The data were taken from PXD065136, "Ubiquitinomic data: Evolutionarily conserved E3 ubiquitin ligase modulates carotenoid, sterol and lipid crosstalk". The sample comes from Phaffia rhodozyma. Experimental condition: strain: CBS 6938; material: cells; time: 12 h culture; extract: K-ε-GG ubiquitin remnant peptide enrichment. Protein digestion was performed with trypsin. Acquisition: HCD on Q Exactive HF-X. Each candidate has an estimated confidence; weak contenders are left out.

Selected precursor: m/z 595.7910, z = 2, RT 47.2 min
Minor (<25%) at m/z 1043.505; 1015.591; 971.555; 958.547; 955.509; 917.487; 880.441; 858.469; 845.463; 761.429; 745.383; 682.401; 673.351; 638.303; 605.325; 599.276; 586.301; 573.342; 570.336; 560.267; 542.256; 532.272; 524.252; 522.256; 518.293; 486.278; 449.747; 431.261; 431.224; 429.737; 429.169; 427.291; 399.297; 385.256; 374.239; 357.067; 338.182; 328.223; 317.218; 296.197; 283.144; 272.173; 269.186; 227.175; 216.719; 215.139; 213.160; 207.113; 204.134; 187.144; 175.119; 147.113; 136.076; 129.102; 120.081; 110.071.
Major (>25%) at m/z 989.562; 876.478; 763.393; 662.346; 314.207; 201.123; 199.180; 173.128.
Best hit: FYK(gg)NWYR [90%]
Error: +0.5 ppm
Measured neutral mass: 1189.567 Da
Stretches of unproven order: N4-W5
Identified fragments: 120.081 immonium F | 136.076 immonium Y | 175.119 y1+ | 283.144 a2+ | 338.182 y2+ | 522.256 y6++ | 638.303 y4+ | 880.441 y5+ | 1043.505 y6+
Further peaks fit a co-eluting peptide: TVLITGSSGGIGK (2+), giving 147.113 y1+ | 201.123 b2+ | 204.134 y2+ | 314.207 b3+ | 317.218 y3+ | 374.239 y4+ | 427.291 b4+ | 431.261 y5+ | 518.293 y6+ | 605.325 y7+ | 662.346 y8+ | 763.393 y9+ | 876.478 y10+ | 989.562 y11+